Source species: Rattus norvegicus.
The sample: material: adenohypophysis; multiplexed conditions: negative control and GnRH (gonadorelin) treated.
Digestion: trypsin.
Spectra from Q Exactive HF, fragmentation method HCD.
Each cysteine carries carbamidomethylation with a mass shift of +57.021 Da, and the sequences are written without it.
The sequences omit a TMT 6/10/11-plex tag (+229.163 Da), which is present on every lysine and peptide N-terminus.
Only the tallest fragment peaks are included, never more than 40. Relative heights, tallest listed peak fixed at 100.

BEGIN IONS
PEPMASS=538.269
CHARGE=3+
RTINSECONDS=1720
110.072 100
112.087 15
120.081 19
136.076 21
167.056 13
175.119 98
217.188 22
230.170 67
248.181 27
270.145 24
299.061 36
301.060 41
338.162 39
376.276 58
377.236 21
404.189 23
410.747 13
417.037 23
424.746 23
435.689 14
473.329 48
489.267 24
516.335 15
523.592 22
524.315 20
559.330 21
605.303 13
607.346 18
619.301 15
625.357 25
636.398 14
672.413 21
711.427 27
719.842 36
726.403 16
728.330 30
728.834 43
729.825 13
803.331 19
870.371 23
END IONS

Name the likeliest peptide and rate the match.
FFTTPDRDNDR [99%]

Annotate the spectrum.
{"y(1)": 175.119, "cleaved tag": 230.170, "y(5)^2": 338.162, "b(10)^2": 719.842, "b(3)": 625.357, "y(7)-NH3": 870.371, "y(3)": 404.189, "b(1)": 377.236, "b(2)": 524.315, "immonium F": 120.081, "b(3)-H2O": 607.346, "b(4)": 726.403, "immonium R-NH3": 112.087, "y(7)-NH3^2": 435.689, "b(8)^2": 605.303}

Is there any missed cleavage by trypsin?
The sequence shows 1: after R7.